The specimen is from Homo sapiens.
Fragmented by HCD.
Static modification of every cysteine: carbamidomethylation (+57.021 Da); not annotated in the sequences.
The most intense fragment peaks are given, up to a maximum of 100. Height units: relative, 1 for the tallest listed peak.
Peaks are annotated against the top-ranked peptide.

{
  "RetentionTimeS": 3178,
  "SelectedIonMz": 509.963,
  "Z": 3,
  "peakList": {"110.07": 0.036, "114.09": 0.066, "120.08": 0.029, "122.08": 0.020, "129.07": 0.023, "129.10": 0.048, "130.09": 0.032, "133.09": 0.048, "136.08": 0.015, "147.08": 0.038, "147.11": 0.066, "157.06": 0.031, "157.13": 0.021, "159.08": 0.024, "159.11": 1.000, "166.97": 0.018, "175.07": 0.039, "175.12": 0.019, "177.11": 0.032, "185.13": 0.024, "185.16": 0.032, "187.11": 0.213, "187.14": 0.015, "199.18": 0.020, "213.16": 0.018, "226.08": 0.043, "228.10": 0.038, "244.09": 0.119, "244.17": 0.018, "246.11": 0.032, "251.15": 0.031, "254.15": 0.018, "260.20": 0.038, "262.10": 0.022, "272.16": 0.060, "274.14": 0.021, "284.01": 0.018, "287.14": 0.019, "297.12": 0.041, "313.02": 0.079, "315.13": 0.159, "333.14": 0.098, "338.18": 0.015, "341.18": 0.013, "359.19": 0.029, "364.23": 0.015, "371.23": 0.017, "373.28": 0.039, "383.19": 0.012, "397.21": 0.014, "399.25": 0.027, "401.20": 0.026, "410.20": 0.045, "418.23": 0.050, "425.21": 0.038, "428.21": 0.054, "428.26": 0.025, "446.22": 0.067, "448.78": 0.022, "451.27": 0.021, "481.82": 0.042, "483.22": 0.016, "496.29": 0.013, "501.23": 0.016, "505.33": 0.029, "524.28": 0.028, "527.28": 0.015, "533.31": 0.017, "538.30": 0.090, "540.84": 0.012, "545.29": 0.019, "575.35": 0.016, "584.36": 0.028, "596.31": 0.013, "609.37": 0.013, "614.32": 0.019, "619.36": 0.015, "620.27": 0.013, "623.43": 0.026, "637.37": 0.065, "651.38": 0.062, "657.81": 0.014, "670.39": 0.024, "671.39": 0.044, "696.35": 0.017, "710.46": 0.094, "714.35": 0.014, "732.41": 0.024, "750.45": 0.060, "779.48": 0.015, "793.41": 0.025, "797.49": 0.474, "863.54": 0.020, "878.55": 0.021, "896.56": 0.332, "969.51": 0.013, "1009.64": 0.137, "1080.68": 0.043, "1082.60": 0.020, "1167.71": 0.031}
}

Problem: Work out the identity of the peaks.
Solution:
y1	147.11
y2	260.20
y3	373.28
y3++	187.14
y5	623.43
y6	710.46
y7	797.49
y7++	399.25
y8	896.56
y8++	448.78
y9	1009.64
y9++	505.33
y10	1080.68
y10++	540.84
y11	1167.71
y11++	584.36
y13++	671.39
b2	187.11
b3	274.14
y1-H2O	129.10
y1-NH3	130.09
y7-H2O	779.48
y8-H2O	878.55
y11-H2O++	575.35
y12-NH3++	619.36
b6-H2O	501.23
b7-H2O	614.32
a2	159.11
int. SS-CO	147.08
int. SS-H2O	157.06
int. AL-CO	157.13
int. SA	159.08
int. SS	175.07
int. AL	185.13
int. LV-CO	185.16
int. LV	213.16
int. SSA-H2O	228.10
int. SSS-H2O	244.09
int. SSA	246.11
int. LH	251.15
int. SAL-H2O	254.15
int. SSS	262.10
int. SAL	272.16
int. SSSA	333.14
int. SLH	338.18
int. SSAL	359.19
int. LHL	364.23
int. SALV	371.23
int. SSLH	425.21
int. SLHL	451.27
H immonium	110.07

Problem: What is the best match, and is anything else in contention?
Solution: SVSSSALVSSLHLLK
Match probability: 99%